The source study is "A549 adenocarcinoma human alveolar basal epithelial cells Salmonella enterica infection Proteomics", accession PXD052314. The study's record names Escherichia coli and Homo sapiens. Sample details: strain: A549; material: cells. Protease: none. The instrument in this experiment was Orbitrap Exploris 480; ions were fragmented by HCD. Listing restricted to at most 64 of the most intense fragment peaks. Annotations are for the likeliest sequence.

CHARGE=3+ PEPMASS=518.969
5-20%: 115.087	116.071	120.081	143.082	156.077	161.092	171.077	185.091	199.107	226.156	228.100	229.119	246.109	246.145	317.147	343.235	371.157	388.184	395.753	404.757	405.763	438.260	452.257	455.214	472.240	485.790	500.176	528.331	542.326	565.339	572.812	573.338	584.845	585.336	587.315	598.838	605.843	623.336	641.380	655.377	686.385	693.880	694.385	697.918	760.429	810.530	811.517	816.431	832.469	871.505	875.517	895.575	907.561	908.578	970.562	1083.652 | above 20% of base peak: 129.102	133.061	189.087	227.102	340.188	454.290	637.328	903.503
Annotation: 133.061 is y1, 161.092 is a2, 171.077 is b2-H2O, 189.087 is b2, 228.100 is b3-H2O, 229.119 is y2-NH3, 246.109 is b3, 246.145 is y2, 317.147 is b4, 340.188 is internal-IPE, 388.184 is b5, 455.214 is y4-NH3, 472.240 is y4, 485.790 is b11++, 542.326 is b12++, 587.315 is b7, 655.377 is b14++, 686.385 is b8, 871.505 is b10, 970.562 is b11, 1083.652 is b12
Hits:
* STGAAKAVGKVIPELN (prob. 50%)
* STGAAKAVGKVLPELN (prob. 50%)
Leucine and isoleucine cannot be told apart here.
Measured neutral mass: 1553.885 Da